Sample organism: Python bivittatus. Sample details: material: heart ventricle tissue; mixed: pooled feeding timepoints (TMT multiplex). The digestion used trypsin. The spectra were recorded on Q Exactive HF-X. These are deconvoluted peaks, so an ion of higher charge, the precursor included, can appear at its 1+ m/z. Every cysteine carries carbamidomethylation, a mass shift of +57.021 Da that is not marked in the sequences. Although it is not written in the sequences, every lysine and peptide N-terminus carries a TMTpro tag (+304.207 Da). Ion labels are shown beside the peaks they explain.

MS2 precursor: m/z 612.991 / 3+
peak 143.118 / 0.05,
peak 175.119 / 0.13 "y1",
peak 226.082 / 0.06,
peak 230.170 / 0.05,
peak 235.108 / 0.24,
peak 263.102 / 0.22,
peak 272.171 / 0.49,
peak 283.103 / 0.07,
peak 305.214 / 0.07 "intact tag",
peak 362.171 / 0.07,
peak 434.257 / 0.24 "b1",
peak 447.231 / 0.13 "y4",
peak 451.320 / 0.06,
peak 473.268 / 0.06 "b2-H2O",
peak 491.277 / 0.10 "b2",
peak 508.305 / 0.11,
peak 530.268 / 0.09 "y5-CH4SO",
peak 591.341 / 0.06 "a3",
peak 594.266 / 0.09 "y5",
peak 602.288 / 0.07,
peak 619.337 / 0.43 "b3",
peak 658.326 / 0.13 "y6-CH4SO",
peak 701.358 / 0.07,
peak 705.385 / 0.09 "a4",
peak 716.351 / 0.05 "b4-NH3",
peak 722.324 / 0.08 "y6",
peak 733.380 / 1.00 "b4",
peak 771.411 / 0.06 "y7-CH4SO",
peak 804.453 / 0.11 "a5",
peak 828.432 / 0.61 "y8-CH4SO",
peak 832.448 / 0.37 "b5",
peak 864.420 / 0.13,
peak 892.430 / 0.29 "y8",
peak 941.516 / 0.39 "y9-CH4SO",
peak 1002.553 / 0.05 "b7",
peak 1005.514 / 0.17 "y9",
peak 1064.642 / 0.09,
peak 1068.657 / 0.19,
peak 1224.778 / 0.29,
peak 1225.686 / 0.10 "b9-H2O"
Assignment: EGQNVIGLQM[Oxidation]GTNR [very high]
Modified residues: oxidation on M10
Elemental formula: C69[13C]7H130N22[15N]2O26S
Calculated monoisotopic mass: 1835.9484 Da
Intensity explained: 68%
Bond coverage: 11 of 13
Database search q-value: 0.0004
Protein match: Transgelin (TAGLN2, A0A9F2R9M1)
Protein's organism: Python bivittatus
Residues whose order the peaks leave open: G11-N13